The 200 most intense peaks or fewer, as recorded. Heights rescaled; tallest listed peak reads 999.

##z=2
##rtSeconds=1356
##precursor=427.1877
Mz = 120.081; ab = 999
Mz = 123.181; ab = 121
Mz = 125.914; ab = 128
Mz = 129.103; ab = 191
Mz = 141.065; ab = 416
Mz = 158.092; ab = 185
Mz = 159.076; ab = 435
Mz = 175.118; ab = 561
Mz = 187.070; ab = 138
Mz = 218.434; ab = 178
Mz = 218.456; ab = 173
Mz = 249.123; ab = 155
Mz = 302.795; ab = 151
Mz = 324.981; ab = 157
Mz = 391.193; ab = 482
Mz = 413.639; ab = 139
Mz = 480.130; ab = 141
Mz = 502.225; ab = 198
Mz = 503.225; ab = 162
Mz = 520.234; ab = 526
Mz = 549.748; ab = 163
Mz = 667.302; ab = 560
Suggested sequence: DAFEDTR
Certainty: 0.45
Alternatives: GEFESER 0.25
Different peptides fit this precursor.
Neutral mass: 852.361 Da
Fragment matches for the first candidate: [(120.081, "F immonium"), (158.092, "y1-NH3"), (159.076, "a2"), (175.118, "y1"), (187.070, "b2"), (391.193, "y3"), (502.225, "y4-H2O"), (520.234, "y4"), (667.302, "y5")]

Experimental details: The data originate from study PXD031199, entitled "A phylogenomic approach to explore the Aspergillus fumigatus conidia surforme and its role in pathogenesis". Recorded for this sample: material: conidial surface peptides (trypsin shaving); medium: potato dextrose agar. Digestion enzyme: trypsin. MS used: Q Exactive HF.